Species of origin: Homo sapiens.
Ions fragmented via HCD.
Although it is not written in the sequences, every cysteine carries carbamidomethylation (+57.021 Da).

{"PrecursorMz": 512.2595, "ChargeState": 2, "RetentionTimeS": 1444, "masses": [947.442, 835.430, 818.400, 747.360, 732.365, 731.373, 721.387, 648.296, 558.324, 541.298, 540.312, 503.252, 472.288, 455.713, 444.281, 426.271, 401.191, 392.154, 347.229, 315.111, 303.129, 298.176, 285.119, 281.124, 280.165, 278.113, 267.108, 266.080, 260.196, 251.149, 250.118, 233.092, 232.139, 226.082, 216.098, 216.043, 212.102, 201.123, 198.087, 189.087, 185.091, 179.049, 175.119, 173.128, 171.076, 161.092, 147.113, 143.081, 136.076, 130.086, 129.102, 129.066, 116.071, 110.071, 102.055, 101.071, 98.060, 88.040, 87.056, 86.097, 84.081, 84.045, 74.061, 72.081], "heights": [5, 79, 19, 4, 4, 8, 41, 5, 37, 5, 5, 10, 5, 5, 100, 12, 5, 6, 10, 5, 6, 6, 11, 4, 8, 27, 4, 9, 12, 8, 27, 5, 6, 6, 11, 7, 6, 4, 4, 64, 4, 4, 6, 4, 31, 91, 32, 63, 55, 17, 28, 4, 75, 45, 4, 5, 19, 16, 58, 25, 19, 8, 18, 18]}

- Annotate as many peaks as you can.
  immonium T at 74.061, immonium K-NH3 at 84.081, immonium L/I at 86.097, immonium N at 87.056, y(1)-H2O at 129.102, y(1)-NH3 at 130.086, immonium Y at 136.076, y(1) at 147.113, a(2) at 161.092, b(2)-H2O at 171.076, internal SL-CO at 173.128, internal PS at 185.091, b(2) at 189.087, internal TN-H2O at 198.087, internal SL at 201.123, internal NP at 212.102, internal TN at 216.098, internal NY-CO at 250.118, y(2) at 260.196, internal NY at 278.113, internal PSL-H2O at 280.165, b(3)-H2O at 285.119, internal PSL at 298.176, b(3) at 303.129, y(3) at 347.229, internal NYN at 392.154, y(4)-H2O at 426.271, y(4) at 444.281, parent-H2O^2+ at 503.252, y(5)-H2O at 540.312, y(5)-NH3 at 541.298, y(5) at 558.324, y(6) at 721.387, y(7)-NH3 at 818.400, y(7) at 835.430

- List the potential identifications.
  STNYNPSLK
Probability correct: 0.99

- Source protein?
  Immunoglobulin heavy variable 4-4 (IGHV4-4, A0A075B6R2), residues 76 to 84; number of other genes with the same peptide: 3.

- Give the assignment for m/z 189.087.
  Ion: b(2). m/z: 189.087. Corresponds to the first 2 residues (ST), charge 1+.